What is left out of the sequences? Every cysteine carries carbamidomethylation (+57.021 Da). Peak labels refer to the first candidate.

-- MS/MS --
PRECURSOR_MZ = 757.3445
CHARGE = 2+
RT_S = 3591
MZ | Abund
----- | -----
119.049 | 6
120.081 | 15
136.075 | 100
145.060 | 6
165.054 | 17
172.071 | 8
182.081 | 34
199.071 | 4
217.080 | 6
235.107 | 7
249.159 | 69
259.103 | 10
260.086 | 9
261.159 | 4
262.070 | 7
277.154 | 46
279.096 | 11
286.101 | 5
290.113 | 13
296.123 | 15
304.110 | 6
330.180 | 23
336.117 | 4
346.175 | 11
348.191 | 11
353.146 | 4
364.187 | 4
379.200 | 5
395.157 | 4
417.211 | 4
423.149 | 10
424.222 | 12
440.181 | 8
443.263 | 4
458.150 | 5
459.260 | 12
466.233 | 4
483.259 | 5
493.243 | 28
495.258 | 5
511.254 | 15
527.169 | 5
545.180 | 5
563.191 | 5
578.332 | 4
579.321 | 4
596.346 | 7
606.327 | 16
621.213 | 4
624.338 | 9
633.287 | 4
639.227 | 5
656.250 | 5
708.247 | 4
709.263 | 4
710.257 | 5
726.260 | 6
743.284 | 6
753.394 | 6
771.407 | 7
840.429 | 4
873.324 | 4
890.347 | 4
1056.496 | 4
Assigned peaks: 182.081: y1 +Y; 296.123: y2 +N; 353.146: y3 +G; 440.181: y4 +S; 656.250: y6 +SE; 743.284: y7 +S; 890.347: y8 +F; 277.154: b2 +YI; 424.222: b3 +F; 511.254: b4 +S; 624.338: b5 +L; 771.407: b6 +F; 279.096: y2-NH3; 336.117: y3-NH3; 423.149: y4-NH3; 639.227: y6-NH3; 726.260: y7-NH3; 873.324: y8-NH3; 493.243: b4-H2O; 606.327: b5-H2O; 753.394: b6-H2O; 840.429: b7-H2O; 1056.496: b9-H2O; 249.159: a2; 483.259: a4; 596.346: a5; 145.060: int SG; 172.071: int GN; 199.071: int SE-H2O; 217.080: int SE; 235.107: int FS; 259.103: int SGN; 261.159: int IF; 286.101: int SSE-H2O; 304.110: int SSE; 330.180: int IFS-H2O; 348.191: int IFS; 495.258: int FSLF; 120.081: imm(F); 136.075: imm(Y)
Proposed peptide: YIFSLFSSESGNY (99%)
Modified residues: none; Explained intensity: 79%; Backbone bonds with an ion: 10 of 12; Protein match: Ubiquitin carboxyl-terminal hydrolase 32 (USP32, Q8NFA0); Position in protein: 98-110; Organism: Homo sapiens; Measured neutral mass: 1512.674 Da; Order not fixed by the main ion series: Y1-I2, S8-E9

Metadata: This sample is of Homo sapiens origin. Tandem mass spectra were obtained by HCD.